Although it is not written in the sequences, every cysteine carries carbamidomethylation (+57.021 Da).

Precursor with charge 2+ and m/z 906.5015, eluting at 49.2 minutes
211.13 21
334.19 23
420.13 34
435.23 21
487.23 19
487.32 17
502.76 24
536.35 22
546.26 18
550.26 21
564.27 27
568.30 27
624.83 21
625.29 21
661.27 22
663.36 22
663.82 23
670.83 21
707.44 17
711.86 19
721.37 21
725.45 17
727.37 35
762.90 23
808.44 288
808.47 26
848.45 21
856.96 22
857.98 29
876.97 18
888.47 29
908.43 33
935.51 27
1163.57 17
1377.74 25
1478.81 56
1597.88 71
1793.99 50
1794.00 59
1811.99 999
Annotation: 334.19 (b3), 536.35 (y4), 550.26 (b5), 663.36 (b6), 808.44 (y15++), 848.45 (y16-NH3++), 856.96 (y16++), 1163.57 (b12), 1377.74 (y13), 1478.81 (y14), 1597.88 (y15-H2O), 1811.99 (p)
What it could be:
  VPHTDLSALGDGIYLLK, probability 99%
Formula: C83H134N20O25; Explained intensity: 69%; Backbone bonds with an ion: 8 of 16; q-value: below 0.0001; Residues whose order the peaks leave open: S7-G12, Y14-K17

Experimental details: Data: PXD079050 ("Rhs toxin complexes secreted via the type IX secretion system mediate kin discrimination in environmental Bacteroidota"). The sample was prepared from Chryseobacterium nematophagum. The proteins had been digested by trypsin. The mass spectrometer was timsTOF HT.